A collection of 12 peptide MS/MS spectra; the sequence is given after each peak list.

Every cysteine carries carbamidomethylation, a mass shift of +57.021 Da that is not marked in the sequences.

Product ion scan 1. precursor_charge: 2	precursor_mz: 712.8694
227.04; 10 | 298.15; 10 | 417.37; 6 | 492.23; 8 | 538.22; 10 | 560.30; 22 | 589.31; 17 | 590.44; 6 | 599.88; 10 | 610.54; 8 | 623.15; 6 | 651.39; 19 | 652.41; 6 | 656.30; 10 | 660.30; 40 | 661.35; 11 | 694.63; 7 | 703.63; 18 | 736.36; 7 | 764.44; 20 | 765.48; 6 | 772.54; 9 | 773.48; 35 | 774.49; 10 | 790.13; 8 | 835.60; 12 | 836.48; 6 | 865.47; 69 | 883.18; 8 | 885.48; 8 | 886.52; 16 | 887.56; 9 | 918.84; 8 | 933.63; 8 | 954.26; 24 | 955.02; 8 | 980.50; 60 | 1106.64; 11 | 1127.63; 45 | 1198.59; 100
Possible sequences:
1. ILAFDPYLTDEK, probability 0.99
Modified residues: none
Order taken from the database: P6-L8, T9-K12
Fragment annotation:
227.04; 10 <?> | 298.15; 10 <b3> | 417.37; 6 <a4> | 492.23; 8 <y4> | 538.22; 10 <?> | 560.30; 22 <b5> | 589.31; 17 <?> | 590.44; 6 <?> | 599.88; 10 <y10++> | 610.54; 8 <?> | 623.15; 6 <?> | 651.39; 19 <?> | 652.41; 6 <?> | 656.30; 10 <y11++> | 660.30; 40 <?> | 661.35; 11 <?> | 694.63; 7 <?> | 703.63; 18 <?> | 736.36; 7 <?> | 764.44; 20 <?> | 765.48; 6 <?> | 772.54; 9 <?> | 773.48; 35 <?> | 774.49; 10 <?> | 790.13; 8 <?> | 835.60; 12 <?> | 836.48; 6 <?> | 865.47; 69 <y7> | 883.18; 8 <?> | 885.48; 8 <?> | 886.52; 16 <?> | 887.56; 9 <?> | 918.84; 8 <?> | 933.63; 8 <b8> | 954.26; 24 <?> | 955.02; 8 <?> | 980.50; 60 <y8> | 1106.64; 11 <?> | 1127.63; 45 <y9> | 1198.59; 100 <y10>

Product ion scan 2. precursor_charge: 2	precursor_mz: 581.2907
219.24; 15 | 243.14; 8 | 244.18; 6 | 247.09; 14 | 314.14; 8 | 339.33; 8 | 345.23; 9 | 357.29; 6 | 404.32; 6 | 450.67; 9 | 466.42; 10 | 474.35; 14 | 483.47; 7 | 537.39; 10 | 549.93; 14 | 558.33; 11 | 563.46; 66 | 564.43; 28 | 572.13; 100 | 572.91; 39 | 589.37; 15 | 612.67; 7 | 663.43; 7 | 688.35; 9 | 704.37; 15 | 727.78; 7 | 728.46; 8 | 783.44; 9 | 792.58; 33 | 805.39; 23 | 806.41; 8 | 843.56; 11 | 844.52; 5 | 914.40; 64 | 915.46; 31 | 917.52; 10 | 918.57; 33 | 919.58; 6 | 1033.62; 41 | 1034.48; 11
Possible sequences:
1. KDLTDDELGR, probability 0.99
Modified residues: none
Order taken from the database: L8-R10
Fragment annotation:
219.24; 15 <?> | 243.14; 8 <?> | 244.18; 6 <b2> | 247.09; 14 <?> | 314.14; 8 <?> | 339.33; 8 <b3-H2O> | 345.23; 9 <y3> | 357.29; 6 <b3> | 404.32; 6 <?> | 450.67; 9 <?> | 466.42; 10 <?> | 474.35; 14 <y4> | 483.47; 7 <?> | 537.39; 10 <?> | 549.93; 14 <?> | 558.33; 11 <?> | 563.46; 66 <?> | 564.43; 28 <?> | 572.13; 100 <p-H2O++> | 572.91; 39 <?> | 589.37; 15 <y5> | 612.67; 7 <?> | 663.43; 7 <?> | 688.35; 9 <b6> | 704.37; 15 <y6> | 727.78; 7 <?> | 728.46; 8 <?> | 783.44; 9 <?> | 792.58; 33 <?> | 805.39; 23 <y7> | 806.41; 8 <y7 isotope> | 843.56; 11 <?> | 844.52; 5 <?> | 914.40; 64 <?> | 915.46; 31 <?> | 917.52; 10 <?> | 918.57; 33 <y8> | 919.58; 6 <y8 isotope> | 1033.62; 41 <y9> | 1034.48; 11 <y9 isotope>

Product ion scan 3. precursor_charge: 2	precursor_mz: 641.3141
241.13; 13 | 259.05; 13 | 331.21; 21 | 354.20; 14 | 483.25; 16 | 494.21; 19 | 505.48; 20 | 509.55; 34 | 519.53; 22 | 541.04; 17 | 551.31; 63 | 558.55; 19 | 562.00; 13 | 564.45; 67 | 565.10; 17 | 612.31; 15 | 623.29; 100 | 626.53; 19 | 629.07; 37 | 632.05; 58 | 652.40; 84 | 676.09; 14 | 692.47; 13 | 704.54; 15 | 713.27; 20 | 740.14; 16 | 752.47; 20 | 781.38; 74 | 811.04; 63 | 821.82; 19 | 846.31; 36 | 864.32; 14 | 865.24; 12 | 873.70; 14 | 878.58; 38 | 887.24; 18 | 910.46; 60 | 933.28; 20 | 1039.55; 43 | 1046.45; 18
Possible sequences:
1. ELEEETGYIAK, probability 0.99
Modified residues: none
Order taken from the database: E1-L2, I9-K11
Fragment annotation:
241.13; 13 <?> | 259.05; 13 <?> | 331.21; 21 <y3> | 354.20; 14 <b3-H2O> | 483.25; 16 <b4-H2O> | 494.21; 19 <y4> | 505.48; 20 <?> | 509.55; 34 <?> | 519.53; 22 <?> | 541.04; 17 <?> | 551.31; 63 <y5> | 558.55; 19 <?> | 562.00; 13 <?> | 564.45; 67 <?> | 565.10; 17 <?> | 612.31; 15 <b5-H2O> | 623.29; 100 <?> | 626.53; 19 <?> | 629.07; 37 <?> | 632.05; 58 <p-H2O++> | 652.40; 84 <y6> | 676.09; 14 <?> | 692.47; 13 <?> | 704.54; 15 <?> | 713.27; 20 <b6-H2O> | 740.14; 16 <?> | 752.47; 20 <?> | 781.38; 74 <y7> | 811.04; 63 <?> | 821.82; 19 <?> | 846.31; 36 <?> | 864.32; 14 <?> | 865.24; 12 <?> | 873.70; 14 <?> | 878.58; 38 <?> | 887.24; 18 <?> | 910.46; 60 <y8> | 933.28; 20 <b8-H2O> | 1039.55; 43 <y9> | 1046.45; 18 <b9-H2O>

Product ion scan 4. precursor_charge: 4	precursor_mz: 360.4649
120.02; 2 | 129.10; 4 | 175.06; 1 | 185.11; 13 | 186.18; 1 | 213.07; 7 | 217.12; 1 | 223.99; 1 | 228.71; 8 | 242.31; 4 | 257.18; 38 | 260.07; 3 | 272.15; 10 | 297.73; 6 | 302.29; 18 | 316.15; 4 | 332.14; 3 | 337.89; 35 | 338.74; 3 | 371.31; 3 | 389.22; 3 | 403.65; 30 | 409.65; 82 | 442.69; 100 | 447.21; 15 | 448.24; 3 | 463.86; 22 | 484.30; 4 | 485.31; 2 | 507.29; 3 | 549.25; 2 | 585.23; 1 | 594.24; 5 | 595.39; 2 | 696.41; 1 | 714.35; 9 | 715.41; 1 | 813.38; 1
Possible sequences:
1. LVENIKNDLKPR, probability 0.95
2. LVENIKNDIKPR, probability 0.05
Mass alone cannot separate the I and L versions.
Modified residues: none
Order taken from the database: N4-D8, L9-K10, P11-R12
Fragment annotation, taking the likeliest candidate:
120.02; 2 <?> | 129.10; 4 <?> | 175.06; 1 <?> | 185.11; 13 <a2> | 186.18; 1 <?> | 213.07; 7 <b2> | 217.12; 1 <?> | 223.99; 1 <?> | 228.71; 8 <?> | 242.31; 4 <?> | 257.18; 38 <y4++> | 260.07; 3 <?> | 272.15; 10 <y2> | 297.73; 6 <?> | 302.29; 18 <?> | 316.15; 4 <?> | 332.14; 3 <?> | 337.89; 35 <?> | 338.74; 3 <?> | 371.31; 3 <?> | 389.22; 3 <?> | 403.65; 30 <?> | 409.65; 82 <y10+++> | 442.69; 100 <y11+++> | 447.21; 15 <?> | 448.24; 3 <?> | 463.86; 22 <b8++> | 484.30; 4 <?> | 485.31; 2 <?> | 507.29; 3 <?> | 549.25; 2 <y9++> | 585.23; 1 <?> | 594.24; 5 <?> | 595.39; 2 <?> | 696.41; 1 <?> | 714.35; 9 <?> | 715.41; 1 <?> | 813.38; 1 <?>

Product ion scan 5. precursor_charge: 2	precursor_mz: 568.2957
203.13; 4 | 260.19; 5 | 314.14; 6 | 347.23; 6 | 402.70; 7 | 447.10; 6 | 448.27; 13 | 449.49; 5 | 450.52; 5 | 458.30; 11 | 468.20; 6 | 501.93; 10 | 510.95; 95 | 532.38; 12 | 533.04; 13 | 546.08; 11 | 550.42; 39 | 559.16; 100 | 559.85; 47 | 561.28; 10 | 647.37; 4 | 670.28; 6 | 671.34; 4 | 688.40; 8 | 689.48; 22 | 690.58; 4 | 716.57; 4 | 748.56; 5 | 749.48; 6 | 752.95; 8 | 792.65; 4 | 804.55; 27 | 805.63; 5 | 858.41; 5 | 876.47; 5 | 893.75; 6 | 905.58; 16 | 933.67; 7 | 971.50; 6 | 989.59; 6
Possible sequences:
1. DSEDKLTSIK, probability 0.99
Modified residues: none
Order taken from the database: none
Fragment annotation:
203.13; 4 <b2> | 260.19; 5 <y2> | 314.14; 6 <b3-H2O> | 347.23; 6 <y3> | 402.70; 7 <y7++> | 447.10; 6 <b4> | 448.27; 13 <y4> | 449.49; 5 <?> | 450.52; 5 <?> | 458.30; 11 <y8-H2O++> | 468.20; 6 <?> | 501.93; 10 <y9-H2O++> | 510.95; 95 <y9++> | 532.38; 12 <?> | 533.04; 13 <?> | 546.08; 11 <?> | 550.42; 39 <?> | 559.16; 100 <p-H2O++> | 559.85; 47 <?> | 561.28; 10 <y5> | 647.37; 4 <?> | 670.28; 6 <b6-H2O> | 671.34; 4 <?> | 688.40; 8 <b6> | 689.48; 22 <y6> | 690.58; 4 <y6 isotope> | 716.57; 4 <?> | 748.56; 5 <?> | 749.48; 6 <?> | 752.95; 8 <?> | 792.65; 4 <?> | 804.55; 27 <y7> | 805.63; 5 <y7 isotope> | 858.41; 5 <b8-H2O> | 876.47; 5 <b8> | 893.75; 6 <?> | 905.58; 16 <?> | 933.67; 7 <y8> | 971.50; 6 <b9-H2O> | 989.59; 6 <b9>

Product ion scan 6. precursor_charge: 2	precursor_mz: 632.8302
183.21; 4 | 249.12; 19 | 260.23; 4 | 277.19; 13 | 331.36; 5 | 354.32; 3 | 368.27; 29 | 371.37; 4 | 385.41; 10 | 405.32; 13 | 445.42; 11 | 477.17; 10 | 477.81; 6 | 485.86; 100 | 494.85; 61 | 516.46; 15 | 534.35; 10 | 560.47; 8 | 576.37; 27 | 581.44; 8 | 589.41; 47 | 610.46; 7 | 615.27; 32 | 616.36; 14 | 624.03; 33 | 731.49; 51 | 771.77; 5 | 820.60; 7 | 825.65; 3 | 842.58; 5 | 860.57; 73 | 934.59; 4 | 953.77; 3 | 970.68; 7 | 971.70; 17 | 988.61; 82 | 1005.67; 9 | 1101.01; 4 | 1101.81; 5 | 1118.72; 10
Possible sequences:
1. LYQETNANAIK, probability 0.99
Modified residues: none
Order taken from the database: T5-N6
Fragment annotation:
183.21; 4 <?> | 249.12; 19 <a2> | 260.23; 4 <?> | 277.19; 13 <b2> | 331.36; 5 <y3> | 354.32; 3 <?> | 368.27; 29 <?> | 371.37; 4 <?> | 385.41; 10 <?> | 405.32; 13 <b3> | 445.42; 11 <y4> | 477.17; 10 <?> | 477.81; 6 <?> | 485.86; 100 <y9-H2O++> | 494.85; 61 <y9++> | 516.46; 15 <y5> | 534.35; 10 <b4> | 560.47; 8 <?> | 576.37; 27 <y10++> | 581.44; 8 <?> | 589.41; 47 <?> | 610.46; 7 <?> | 615.27; 32 <?> | 616.36; 14 <?> | 624.03; 33 <p-H2O++> | 731.49; 51 <y7> | 771.77; 5 <?> | 820.60; 7 <b7> | 825.65; 3 <?> | 842.58; 5 <y8-H2O> | 860.57; 73 <y8> | 934.59; 4 <b8> | 953.77; 3 <?> | 970.68; 7 <y9-H2O> | 971.70; 17 <?> | 988.61; 82 <y9> | 1005.67; 9 <b9> | 1101.01; 4 <?> | 1101.81; 5 <?> | 1118.72; 10 <b10>

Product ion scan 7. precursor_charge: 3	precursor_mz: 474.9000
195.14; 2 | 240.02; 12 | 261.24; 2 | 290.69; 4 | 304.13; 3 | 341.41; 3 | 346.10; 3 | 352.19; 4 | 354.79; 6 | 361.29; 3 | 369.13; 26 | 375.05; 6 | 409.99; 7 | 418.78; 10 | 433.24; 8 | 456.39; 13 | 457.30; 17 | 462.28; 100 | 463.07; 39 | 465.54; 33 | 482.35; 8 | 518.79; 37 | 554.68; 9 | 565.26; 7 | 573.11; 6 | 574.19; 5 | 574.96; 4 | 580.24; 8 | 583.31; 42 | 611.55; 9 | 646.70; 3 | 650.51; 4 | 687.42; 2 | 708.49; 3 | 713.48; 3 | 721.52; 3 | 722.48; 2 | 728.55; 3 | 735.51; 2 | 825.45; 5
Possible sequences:
1. EQELSQKFEER, probability 0.99
Modified residues: none
Order taken from the database: E1-Q2, E10-R11
Fragment annotation:
195.14; 2 <?> | 240.02; 12 <b2-H2O> | 261.24; 2 <?> | 290.69; 4 <y4++> | 304.13; 3 <y2> | 341.41; 3 <?> | 346.10; 3 <?> | 352.19; 4 <?> | 354.79; 6 <y5++> | 361.29; 3 <?> | 369.13; 26 <b3-H2O> | 375.05; 6 <?> | 409.99; 7 <?> | 418.78; 10 <y6++> | 433.24; 8 <y3> | 456.39; 13 <?> | 457.30; 17 <?> | 462.28; 100 <y7++> | 463.07; 39 <?> | 465.54; 33 <?> | 482.35; 8 <b4-H2O> | 518.79; 37 <y8++> | 554.68; 9 <?> | 565.26; 7 <?> | 573.11; 6 <?> | 574.19; 5 <?> | 574.96; 4 <?> | 580.24; 8 <y4> | 583.31; 42 <y9++> | 611.55; 9 <?> | 646.70; 3 <?> | 650.51; 4 <?> | 687.42; 2 <?> | 708.49; 3 <y5> | 713.48; 3 <?> | 721.52; 3 <?> | 722.48; 2 <?> | 728.55; 3 <?> | 735.51; 2 <?> | 825.45; 5 <b7-H2O>

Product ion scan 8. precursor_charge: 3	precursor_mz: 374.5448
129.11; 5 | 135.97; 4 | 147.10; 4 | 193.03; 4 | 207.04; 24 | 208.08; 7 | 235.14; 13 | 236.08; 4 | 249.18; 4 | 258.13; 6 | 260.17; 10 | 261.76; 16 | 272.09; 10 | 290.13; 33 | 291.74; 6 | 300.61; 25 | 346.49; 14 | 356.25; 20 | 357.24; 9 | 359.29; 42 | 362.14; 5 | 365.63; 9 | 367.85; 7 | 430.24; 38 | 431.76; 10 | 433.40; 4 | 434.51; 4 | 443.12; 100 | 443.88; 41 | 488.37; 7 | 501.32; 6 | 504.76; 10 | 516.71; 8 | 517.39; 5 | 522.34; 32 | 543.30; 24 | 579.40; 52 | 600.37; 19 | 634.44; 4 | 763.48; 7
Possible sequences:
1. KDGELGYVLK, probability 0.99
Modified residues: none
Order taken from the database: K1-E4
Fragment annotation:
129.11; 5 <y1-H2O> | 135.97; 4 <imm. Y> | 147.10; 4 <y1> | 193.03; 4 <?> | 207.04; 24 <?> | 208.08; 7 <?> | 235.14; 13 <?> | 236.08; 4 <?> | 249.18; 4 <?> | 258.13; 6 <?> | 260.17; 10 <y2> | 261.76; 16 <y4++> | 272.09; 10 <b5++> | 290.13; 33 <y5++> | 291.74; 6 <b6-H2O++> | 300.61; 25 <b6++> | 346.49; 14 <?> | 356.25; 20 <?> | 357.24; 9 <?> | 359.29; 42 <y3> | 362.14; 5 <?> | 365.63; 9 <?> | 367.85; 7 <?> | 430.24; 38 <b4> | 431.76; 10 <b8++> | 433.40; 4 <?> | 434.51; 4 <?> | 443.12; 100 <?> | 443.88; 41 <?> | 488.37; 7 <?> | 501.32; 6 <?> | 504.76; 10 <?> | 516.71; 8 <?> | 517.39; 5 <?> | 522.34; 32 <y4> | 543.30; 24 <b5> | 579.40; 52 <y5> | 600.37; 19 <b6> | 634.44; 4 <?> | 763.48; 7 <b7>

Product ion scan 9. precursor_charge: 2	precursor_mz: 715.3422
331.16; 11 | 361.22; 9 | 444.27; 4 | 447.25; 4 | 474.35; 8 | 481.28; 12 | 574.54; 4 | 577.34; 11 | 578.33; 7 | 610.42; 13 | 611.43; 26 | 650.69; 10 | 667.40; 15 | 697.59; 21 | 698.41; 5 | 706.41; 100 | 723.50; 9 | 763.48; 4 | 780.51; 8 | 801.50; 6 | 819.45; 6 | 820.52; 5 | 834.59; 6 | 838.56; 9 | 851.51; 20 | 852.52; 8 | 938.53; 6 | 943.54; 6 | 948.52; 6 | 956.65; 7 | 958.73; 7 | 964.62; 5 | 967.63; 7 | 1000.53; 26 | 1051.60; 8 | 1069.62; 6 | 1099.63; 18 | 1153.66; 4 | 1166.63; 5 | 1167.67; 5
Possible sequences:
1. CGIVGYIGYDNAK, probability 0.99
Modified residues: only the fixed ones
Order taken from the database: C1-I3, D10-K13
Fragment annotation:
331.16; 11 <b3> | 361.22; 9 <?> | 444.27; 4 <?> | 447.25; 4 <y4> | 474.35; 8 <?> | 481.28; 12 <?> | 574.54; 4 <?> | 577.34; 11 <?> | 578.33; 7 <?> | 610.42; 13 <y5> | 611.43; 26 <?> | 650.69; 10 <?> | 667.40; 15 <y6> | 697.59; 21 <?> | 698.41; 5 <?> | 706.41; 100 <p-H2O++> | 723.50; 9 <?> | 763.48; 4 <?> | 780.51; 8 <y7> | 801.50; 6 <?> | 819.45; 6 <?> | 820.52; 5 <b8> | 834.59; 6 <?> | 838.56; 9 <?> | 851.51; 20 <?> | 852.52; 8 <?> | 938.53; 6 <?> | 943.54; 6 <y8> | 948.52; 6 <?> | 956.65; 7 <?> | 958.73; 7 <?> | 964.62; 5 <?> | 967.63; 7 <?> | 1000.53; 26 <y9> | 1051.60; 8 <?> | 1069.62; 6 <?> | 1099.63; 18 <y10> | 1153.66; 4 <?> | 1166.63; 5 <?> | 1167.67; 5 <?>

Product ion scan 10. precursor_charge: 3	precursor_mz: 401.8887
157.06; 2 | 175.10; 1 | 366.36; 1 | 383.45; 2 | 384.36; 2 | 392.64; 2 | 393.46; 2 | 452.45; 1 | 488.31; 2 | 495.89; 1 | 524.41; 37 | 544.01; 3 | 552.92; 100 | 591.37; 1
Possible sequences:
1. VGGSAQINAMKK, probability 0.90
Modified residues: none
Order taken from the database: G3-K12
Fragment annotation:
157.06; 2 <?> | 175.10; 1 <?> | 366.36; 1 <?> | 383.45; 2 <?> | 384.36; 2 <?> | 392.64; 2 <?> | 393.46; 2 <?> | 452.45; 1 <?> | 488.31; 2 <?> | 495.89; 1 <?> | 524.41; 37 <y10++> | 544.01; 3 <y11-H2O++> | 552.92; 100 <y11++> | 591.37; 1 <?>

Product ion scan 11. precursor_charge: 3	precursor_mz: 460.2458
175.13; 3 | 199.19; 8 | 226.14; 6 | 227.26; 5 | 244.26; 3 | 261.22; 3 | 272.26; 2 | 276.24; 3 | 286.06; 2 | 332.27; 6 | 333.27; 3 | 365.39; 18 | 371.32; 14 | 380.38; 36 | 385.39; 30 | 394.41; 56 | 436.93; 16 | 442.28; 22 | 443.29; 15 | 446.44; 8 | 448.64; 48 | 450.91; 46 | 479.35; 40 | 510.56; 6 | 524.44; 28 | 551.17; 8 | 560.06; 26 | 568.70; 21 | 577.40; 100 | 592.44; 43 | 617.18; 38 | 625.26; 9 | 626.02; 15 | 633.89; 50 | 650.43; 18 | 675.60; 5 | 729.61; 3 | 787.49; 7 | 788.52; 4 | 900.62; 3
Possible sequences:
1. SRAFTSHLFANK, probability 0.99
Modified residues: none
Order taken from the database: S1-R2, A3-S6
Fragment annotation:
175.13; 3 <?> | 199.19; 8 <?> | 226.14; 6 <b2-H2O> | 227.26; 5 <?> | 244.26; 3 <?> | 261.22; 3 <y2> | 272.26; 2 <?> | 276.24; 3 <?> | 286.06; 2 <?> | 332.27; 6 <y3> | 333.27; 3 <?> | 365.39; 18 <y6++> | 371.32; 14 <?> | 380.38; 36 <?> | 385.39; 30 <b7-H2O++> | 394.41; 56 <b7++> | 436.93; 16 <?> | 442.28; 22 <?> | 443.29; 15 <?> | 446.44; 8 <?> | 448.64; 48 <?> | 450.91; 46 <b8++> | 479.35; 40 <y4> | 510.56; 6 <?> | 524.44; 28 <b9++> | 551.17; 8 <?> | 560.06; 26 <b10++> | 568.70; 21 <y10++> | 577.40; 100 <?> | 592.44; 43 <y5> | 617.18; 38 <b11++> | 625.26; 9 <?> | 626.02; 15 <?> | 633.89; 50 <?> | 650.43; 18 <b6> | 675.60; 5 <?> | 729.61; 3 <y6> | 787.49; 7 <b7> | 788.52; 4 <b7 isotope> | 900.62; 3 <b8>

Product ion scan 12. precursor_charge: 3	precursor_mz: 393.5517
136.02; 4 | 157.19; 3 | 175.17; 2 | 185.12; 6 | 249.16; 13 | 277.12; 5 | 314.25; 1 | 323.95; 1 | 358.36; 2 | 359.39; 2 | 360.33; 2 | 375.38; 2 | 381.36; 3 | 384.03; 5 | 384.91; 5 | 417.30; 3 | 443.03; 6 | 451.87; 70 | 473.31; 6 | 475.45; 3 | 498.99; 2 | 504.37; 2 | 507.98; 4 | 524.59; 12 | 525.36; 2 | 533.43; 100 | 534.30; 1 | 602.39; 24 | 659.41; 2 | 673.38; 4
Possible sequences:
1. IYDKNGELVK, probability 0.90
Modified residues: none
Order taken from the database: D3-K4, N5-E7, L8-K10
Fragment annotation:
136.02; 4 <imm. Y> | 157.19; 3 <?> | 175.17; 2 <?> | 185.12; 6 <?> | 249.16; 13 <a2> | 277.12; 5 <b2> | 314.25; 1 <?> | 323.95; 1 <?> | 358.36; 2 <?> | 359.39; 2 <y3> | 360.33; 2 <?> | 375.38; 2 <?> | 381.36; 3 <?> | 384.03; 5 <?> | 384.91; 5 <?> | 417.30; 3 <?> | 443.03; 6 <?> | 451.87; 70 <y8++> | 473.31; 6 <?> | 475.45; 3 <?> | 498.99; 2 <?> | 504.37; 2 <?> | 507.98; 4 <b9-H2O++> | 524.59; 12 <y9-H2O++> | 525.36; 2 <?> | 533.43; 100 <y9++> | 534.30; 1 <?> | 602.39; 24 <?> | 659.41; 2 <y6> | 673.38; 4 <b6-H2O>

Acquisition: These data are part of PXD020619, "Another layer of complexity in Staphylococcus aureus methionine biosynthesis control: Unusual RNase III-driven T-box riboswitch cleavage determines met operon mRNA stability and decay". This one is from Staphylococcus aureus subsp. aureus str. Newman. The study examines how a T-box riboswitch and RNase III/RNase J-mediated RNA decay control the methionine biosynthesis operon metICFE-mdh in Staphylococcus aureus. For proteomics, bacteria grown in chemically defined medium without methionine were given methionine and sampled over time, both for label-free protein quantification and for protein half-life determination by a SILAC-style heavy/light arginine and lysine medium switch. Digested with trypsin. Low-resolution MS/MS; allow 0.5 m/z on fragment masses.